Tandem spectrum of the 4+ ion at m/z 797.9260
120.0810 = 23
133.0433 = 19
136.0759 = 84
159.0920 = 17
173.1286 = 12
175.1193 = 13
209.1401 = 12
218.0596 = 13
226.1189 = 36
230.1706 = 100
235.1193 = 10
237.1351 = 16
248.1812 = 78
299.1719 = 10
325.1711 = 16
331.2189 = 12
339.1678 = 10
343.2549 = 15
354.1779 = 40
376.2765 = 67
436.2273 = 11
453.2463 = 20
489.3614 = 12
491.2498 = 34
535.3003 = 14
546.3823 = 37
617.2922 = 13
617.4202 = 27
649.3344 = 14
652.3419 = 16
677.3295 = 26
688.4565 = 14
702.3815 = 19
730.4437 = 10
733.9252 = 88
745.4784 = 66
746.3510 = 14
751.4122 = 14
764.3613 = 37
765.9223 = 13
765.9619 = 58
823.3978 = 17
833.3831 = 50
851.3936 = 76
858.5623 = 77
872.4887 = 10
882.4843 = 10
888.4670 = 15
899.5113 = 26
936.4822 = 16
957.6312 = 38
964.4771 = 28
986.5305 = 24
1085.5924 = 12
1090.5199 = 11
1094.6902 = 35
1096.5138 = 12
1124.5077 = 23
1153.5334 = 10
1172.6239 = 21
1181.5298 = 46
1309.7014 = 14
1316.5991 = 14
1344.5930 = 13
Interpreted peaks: 376.2765 is y1 +K[TMT6plex]; 489.3614 is y2 +L; 546.3823 is y3 +G; 617.4202 is y4 +A; 688.4565 is y5 +A; 745.4784 is y6 +G; 858.5623 is y7 +L; 957.6312 is y8 +V; 1094.6902 is y9 +H; 331.2189 is b1 +[TMT6plex]-T; 491.2498 is b2 +C[Carbamidomethyl]; 677.3295 is b3 +W; 764.3613 is b4 +S; 851.3936 is b5 +S; 964.4771 is b6 +L; 1124.5077 is b7 +C[Carbamidomethyl]; 1181.5298 is b8 +G; 1344.5930 is b9 +Y; 746.3510 is b4-H2O; 833.3831 is b5-H2O; 649.3344 is a3; 823.3978 is a5; 936.4822 is a6; 1096.5138 is a7; 1153.5334 is a8; 1316.5991 is a9; 209.1401 is int VH-CO; 218.0596 is int C[Carbamidomethyl]G; 226.1189 is int PQ; 237.1351 is int VH; 299.1719 is int QVA; 354.1779 is int PQQ; 453.2463 is int PQQV; 652.3419 is int PQQVAQ; 133.0433 is imm. C(cam); 136.0759 is imm. Y; 159.0920 is imm. W; 230.1706 is intact tag
Shortlist:
- [TMT6plex]-TC[Carbamidomethyl]WSSLC[Carbamidomethyl]GYPQQVAQVHVLGAAGLK[TMT6plex] | very strong
Chemical formula: C136[13C]8H228N36[15N]2O39S2 | Calculated mass: 3187.6676 Da | Intensity explained: 68% | Bonds covered: 18 of 24 | Source protein: Calpain-5 (Capn5, O08688) | Location: 506-530 | Observed mass: 3187.675 Da

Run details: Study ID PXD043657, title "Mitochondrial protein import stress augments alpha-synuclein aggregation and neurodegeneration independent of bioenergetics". Material from Mus musculus was analysed. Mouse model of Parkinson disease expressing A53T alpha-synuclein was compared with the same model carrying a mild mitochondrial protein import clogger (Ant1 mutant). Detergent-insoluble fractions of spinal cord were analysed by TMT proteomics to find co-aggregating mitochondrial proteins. Sample conditions: material: spinal cord, Triton X-100 insoluble fraction; extract: 0.5% Triton X-100 insoluble fraction. Digest: trypsin. The experiment used Orbitrap Fusion Lumos as its mass spectrometer.